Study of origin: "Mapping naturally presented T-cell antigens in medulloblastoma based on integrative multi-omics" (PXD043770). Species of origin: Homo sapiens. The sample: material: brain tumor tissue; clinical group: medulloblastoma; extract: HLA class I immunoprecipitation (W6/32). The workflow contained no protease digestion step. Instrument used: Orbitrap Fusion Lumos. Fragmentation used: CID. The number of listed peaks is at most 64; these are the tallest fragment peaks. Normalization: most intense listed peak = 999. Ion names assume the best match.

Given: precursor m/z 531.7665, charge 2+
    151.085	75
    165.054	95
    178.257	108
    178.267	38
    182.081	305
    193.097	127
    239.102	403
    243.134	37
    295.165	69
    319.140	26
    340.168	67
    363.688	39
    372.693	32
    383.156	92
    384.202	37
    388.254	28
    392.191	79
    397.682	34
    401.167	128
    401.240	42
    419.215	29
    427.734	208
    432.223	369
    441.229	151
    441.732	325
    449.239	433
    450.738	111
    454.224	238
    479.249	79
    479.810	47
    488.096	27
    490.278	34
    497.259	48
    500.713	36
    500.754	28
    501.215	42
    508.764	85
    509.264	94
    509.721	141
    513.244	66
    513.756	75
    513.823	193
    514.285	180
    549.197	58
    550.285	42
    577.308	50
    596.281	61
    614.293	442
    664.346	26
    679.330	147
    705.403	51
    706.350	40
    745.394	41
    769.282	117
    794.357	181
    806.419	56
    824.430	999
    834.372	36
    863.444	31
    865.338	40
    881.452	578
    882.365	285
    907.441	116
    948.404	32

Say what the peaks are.
182.08 y1 +Y, 239.10 y2 +G, 449.24 y4 +PL, 550.29 y5 +T, 679.33 y6 +E, 384.20 b3 +VFH, 513.24 b4 +E, 614.29 b5 +T, 824.43 b7 +PL, 881.45 b8 +G, 441.23 b8 2+, 596.28 b5-H2O, 806.42 b7-H2O, 863.44 b8-H2O, 432.22 b8-H2O 2+

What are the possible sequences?
VFHETPLGY - 0.99